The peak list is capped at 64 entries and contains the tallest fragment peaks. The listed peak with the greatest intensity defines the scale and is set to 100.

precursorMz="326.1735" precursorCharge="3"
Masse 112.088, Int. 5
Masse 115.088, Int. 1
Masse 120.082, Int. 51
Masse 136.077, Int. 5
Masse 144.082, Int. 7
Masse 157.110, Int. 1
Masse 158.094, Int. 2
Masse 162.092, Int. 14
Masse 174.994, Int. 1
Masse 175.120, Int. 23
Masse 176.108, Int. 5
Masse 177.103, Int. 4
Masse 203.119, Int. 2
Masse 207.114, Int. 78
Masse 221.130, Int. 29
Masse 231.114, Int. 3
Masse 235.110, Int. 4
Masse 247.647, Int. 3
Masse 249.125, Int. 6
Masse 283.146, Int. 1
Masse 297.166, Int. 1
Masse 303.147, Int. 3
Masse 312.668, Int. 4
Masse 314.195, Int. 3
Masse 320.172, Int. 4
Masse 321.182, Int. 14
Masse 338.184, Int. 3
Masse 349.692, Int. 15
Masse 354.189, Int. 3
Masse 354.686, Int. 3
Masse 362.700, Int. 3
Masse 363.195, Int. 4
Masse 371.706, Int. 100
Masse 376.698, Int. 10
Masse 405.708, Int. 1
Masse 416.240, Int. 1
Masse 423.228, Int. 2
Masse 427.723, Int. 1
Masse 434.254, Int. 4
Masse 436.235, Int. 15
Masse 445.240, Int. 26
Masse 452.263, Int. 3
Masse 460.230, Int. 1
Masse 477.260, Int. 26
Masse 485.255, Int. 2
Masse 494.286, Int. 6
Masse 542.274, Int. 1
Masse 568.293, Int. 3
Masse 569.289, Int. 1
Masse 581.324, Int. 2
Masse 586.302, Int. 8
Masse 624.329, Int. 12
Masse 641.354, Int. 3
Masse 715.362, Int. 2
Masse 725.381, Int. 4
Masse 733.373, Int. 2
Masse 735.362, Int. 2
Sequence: SFTFYRR [confident]
Modified residues: none
Chemical formula: C46H65N13O11
Theoretical neutral mass: 975.4926 Da
Precursor error: +6.2 ppm
Bond coverage: 5 of 6
Protein match: Interleukin-36 receptor antagonist protein (IL36RN, Q9UBH0)
Protein's organism: Homo sapiens
Order not fixed by the main ion series: Y5-R6
Fragment ions:
* 175.120 = y1+
* 494.286 = y3+
* 247.647 = y3++
* 641.354 = y4+
* 321.182 = y4++
* 371.706 = y5++
* 445.240 = y6++
* 235.110 = b2+
* 157.110 = y1-H2O+
* 158.094 = y1-NH3+
* 314.195 = y2-NH3+
* 477.260 = y3-NH3+
* 624.329 = y4-NH3+
* 312.668 = y4-NH3++
* 725.381 = y5-NH3+
* 362.700 = y5-H2O++
* 363.195 = y5-NH3++
* 436.235 = y6-H2O++
* 207.114 = a2+
* 320.172 = parent-H2O+++
* 221.130 = internal FT-CO
* 231.114 = internal FT-H2O
* 249.125 = internal FT
* 568.293 = internal TFYR
* 112.088 = R-NH3 immonium
* 120.082 = F immonium
* 136.077 = Y immonium

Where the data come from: The sample originates from Homo sapiens. Cleavage enzyme: trypsin. Fragmentation | HCD.